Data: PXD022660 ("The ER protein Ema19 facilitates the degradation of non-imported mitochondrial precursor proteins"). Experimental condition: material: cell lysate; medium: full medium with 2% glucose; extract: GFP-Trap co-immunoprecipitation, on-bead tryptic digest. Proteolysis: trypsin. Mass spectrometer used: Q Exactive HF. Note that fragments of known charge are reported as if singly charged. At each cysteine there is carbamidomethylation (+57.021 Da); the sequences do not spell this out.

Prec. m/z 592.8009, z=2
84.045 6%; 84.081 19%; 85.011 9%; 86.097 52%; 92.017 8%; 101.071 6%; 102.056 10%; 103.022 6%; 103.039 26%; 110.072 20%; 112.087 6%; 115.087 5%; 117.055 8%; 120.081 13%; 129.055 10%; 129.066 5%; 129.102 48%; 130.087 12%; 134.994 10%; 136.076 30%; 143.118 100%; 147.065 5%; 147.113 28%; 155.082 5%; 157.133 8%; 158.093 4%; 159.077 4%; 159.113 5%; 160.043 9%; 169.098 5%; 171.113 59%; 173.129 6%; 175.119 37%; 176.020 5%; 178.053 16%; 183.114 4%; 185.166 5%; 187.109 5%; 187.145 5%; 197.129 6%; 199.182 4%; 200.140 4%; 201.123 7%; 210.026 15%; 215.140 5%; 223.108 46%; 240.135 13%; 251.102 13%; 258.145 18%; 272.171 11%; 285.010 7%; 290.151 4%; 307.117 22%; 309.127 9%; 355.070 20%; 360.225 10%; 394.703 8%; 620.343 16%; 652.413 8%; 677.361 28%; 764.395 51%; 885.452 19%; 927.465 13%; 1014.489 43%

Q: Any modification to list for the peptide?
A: No, none.

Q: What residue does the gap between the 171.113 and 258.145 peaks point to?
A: Gap: 87.032 | Match: serine (S) | Residue mass: 87.032

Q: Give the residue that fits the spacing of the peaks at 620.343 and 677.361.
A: With a residue mass of 57.021, glycine (G) matches the gap of 57.018.

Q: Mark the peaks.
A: 84.081 [imm. K-NH3]; 129.102 [y1-H2O]; 130.087 [y1-NH3]; 136.076 [imm. Y]; 143.118 [a2]; 147.113 [y1]; 155.082 [GP internal]; 159.113 [VS-CO internal]; 169.098 [VS-H2O internal]; 171.113 [b2]; 187.109 [VS internal]; 223.108 [SY-CO internal]; 240.135 [b3-H2O]; 251.102 [SY internal]; 258.145 [b3]; 360.225 [y3]; 620.343 [y5]; 677.361 [y6]; 764.395 [y7]; 927.465 [y8]; 1014.489 [y9]

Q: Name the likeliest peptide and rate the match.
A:
1) AVSYSGPYNVK (firm, 99%)

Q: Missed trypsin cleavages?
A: No missed cleavages.